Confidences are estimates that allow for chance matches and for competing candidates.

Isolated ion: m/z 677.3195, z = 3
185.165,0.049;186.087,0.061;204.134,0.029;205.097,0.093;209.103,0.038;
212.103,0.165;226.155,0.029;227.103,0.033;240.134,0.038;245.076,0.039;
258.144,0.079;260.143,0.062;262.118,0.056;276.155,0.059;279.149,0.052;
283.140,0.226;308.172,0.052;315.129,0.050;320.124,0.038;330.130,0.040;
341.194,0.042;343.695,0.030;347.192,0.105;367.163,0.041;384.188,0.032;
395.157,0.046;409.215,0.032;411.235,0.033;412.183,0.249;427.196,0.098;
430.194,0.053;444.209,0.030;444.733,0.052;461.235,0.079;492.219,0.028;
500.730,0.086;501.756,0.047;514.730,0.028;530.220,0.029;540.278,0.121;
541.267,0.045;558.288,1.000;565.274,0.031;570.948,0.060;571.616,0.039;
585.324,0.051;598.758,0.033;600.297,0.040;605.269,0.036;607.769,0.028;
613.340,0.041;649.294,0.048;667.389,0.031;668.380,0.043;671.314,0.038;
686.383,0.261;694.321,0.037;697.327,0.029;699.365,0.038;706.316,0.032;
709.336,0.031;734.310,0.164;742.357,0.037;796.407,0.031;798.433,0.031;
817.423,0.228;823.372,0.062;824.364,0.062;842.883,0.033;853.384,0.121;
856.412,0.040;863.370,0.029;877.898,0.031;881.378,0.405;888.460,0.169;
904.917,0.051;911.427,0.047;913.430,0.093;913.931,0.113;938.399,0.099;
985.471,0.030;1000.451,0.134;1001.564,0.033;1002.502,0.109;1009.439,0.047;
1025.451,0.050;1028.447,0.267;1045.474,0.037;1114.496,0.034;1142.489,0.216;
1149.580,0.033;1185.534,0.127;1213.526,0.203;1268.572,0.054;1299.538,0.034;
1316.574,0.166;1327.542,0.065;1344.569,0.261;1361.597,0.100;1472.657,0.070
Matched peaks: {"y2 +EK": 276.155, "y3 +A": 347.192, "y4 +N": 461.235, "y5 +P": 558.288, "y6 +K": 686.383, "y6^2": 343.695, "y7 +M": 817.423, "y7^2": 409.215, "y8 +A": 888.460, "y8^2": 444.733, "y9 +N": 1002.502, "y9^2": 501.756, "y10 +F": 1149.580, "y14^3": 570.948, "y15^2 +D": 913.430, "b2 +GF": 205.097, "b3 +D": 320.124, "b5 +ER": 605.269, "b6 +E": 734.310, "b7 +F": 881.378, "b8 +F": 1028.447, "b8^2": 514.730, "b9 +N": 1142.489, "b10 +A": 1213.526, "b11 +M": 1344.569, "b12 +K": 1472.657, "b15^2 +PNA": 877.898, "y2-H2O": 258.144, "y4-NH3": 444.209, "y5-H2O": 540.278, "y5-NH3": 541.267, "y9-NH3": 985.471, "y15-NH3^2": 904.917, "b7-H2O": 863.370, "b10-NH3^2": 598.758, "b11-NH3": 1327.542, "a6": 706.316, "a7": 853.384, "a8": 1000.451, "a9": 1114.496, "a10": 1185.534, "a11": 1316.574, "precursor-H2O^3": 671.314, "int NA": 186.087, "int PN": 212.103, "int KP": 226.155, "int DE": 245.076, "int MK": 260.143, "int FN": 262.118, "int PNA": 283.140, "int NAE": 315.129, "int KPNA": 411.235, "int PNAE": 412.183, "int DERE": 530.220, "y15^2+i": 913.931}
Ranked matches:
#1 GFDEREFFNAMKPNAEK, 99%
Mods: none
Elemental formula: C90H132N24O28S
Precursor error: +0.2 ppm
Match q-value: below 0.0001
Protein match: Trigger factor (tig, Q8KB57)
Organism: Chlorobaculum tepidum
Residues whose order the peaks leave open: G1-F2, E4-R5, E16-K17

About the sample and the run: The sample analysed here came from Chlorobaculum tepidum TLS. Sample conditions: material: whole cell lysate; time: 20 hours post incubation. Peptides were generated by digestion with trypsin. Fragmented by HCD.